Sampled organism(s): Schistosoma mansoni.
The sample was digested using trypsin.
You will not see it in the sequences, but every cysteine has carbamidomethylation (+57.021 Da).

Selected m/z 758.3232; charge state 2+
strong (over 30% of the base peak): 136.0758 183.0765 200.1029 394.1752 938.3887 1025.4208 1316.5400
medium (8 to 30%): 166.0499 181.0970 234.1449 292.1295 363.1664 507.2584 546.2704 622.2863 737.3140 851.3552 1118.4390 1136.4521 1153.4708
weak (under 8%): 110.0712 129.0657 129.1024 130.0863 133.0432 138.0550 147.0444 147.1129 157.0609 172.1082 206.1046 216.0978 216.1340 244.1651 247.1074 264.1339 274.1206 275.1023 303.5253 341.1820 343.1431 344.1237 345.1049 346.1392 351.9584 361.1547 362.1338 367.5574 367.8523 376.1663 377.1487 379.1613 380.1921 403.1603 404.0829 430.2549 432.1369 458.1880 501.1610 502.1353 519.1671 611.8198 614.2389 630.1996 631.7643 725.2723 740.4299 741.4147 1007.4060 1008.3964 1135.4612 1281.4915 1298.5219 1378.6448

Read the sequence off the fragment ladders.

The precursor's neutral mass is 1514.632 Da, given m/z 758.3232 and charge 2+.

Series: y; read from: C-terminus; start: water plus a proton (19.018):
y1 147.1129: +128.0951 = K
y2 234.1449: +87.0320 = S
y3 394.1752: +160.0303 = C(+57.02)
y4 507.2584: +113.0832 = L/I
y5 622.2863: +115.0279 = D
y6 737.3140: +115.0277 = D
y7 851.3552: +114.0412 = N
y8 938.3887: +87.0335 = S
y9 1025.4208: +87.0321 = S
y10 1153.4708: +128.0500 = Q
y11 1316.5400: +163.0692 = Y
Beyond the last y ion, up to the whole peptide (MH+): 199.10 = a gap that could be A + Q

The b series goes from the N-terminus, and its starting value is a proton (1.007):
b2 200.1029: +199.0956 = a gap that could be A + Q
b3 363.1664: +163.0635 = Y

Reading, N- to C-terminus: <gap 199.0956>YQSSNDDLCSK (unresolved stretches are given as masses). L = Leu or Ile.

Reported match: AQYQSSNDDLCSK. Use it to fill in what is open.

- AQ: calculated 199.096, observed 199.0956
The whole peptide comes to 1514.631 Da, against 1514.632 measured.

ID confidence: 99%
Marked peaks:
y1-H2O	129.1024
y1-NH3	130.0863
C(cam) immonium	133.0432
Y immonium	136.0758
y1	147.1129
a2	172.1082
b2-NH3	183.0765
b2	200.1029
internal QS	216.0978
y2-H2O	216.1340
y2	234.1449
internal QY-CO	264.1339
internal LC	274.1206
internal QY	292.1295
internal LCS-H2O	343.1431
internal NDD	345.1049
b3-NH3	346.1392
internal LCS	361.1547
b3	363.1664
y3-H2O	376.1663
y3-NH3	377.1487
internal YQS	379.1613
y3	394.1752
internal SNDD	432.1369
internal NDDL	458.1880
y4	507.2584
y5	622.2863
y6	737.3140
y7	851.3552
y8	938.3887
y9-H2O	1007.4060
y9-NH3	1008.3964
y9	1025.4208
y10-H2O	1135.4612
y10-NH3	1136.4521
y10	1153.4708
y11-H2O	1298.5219
y11	1316.5400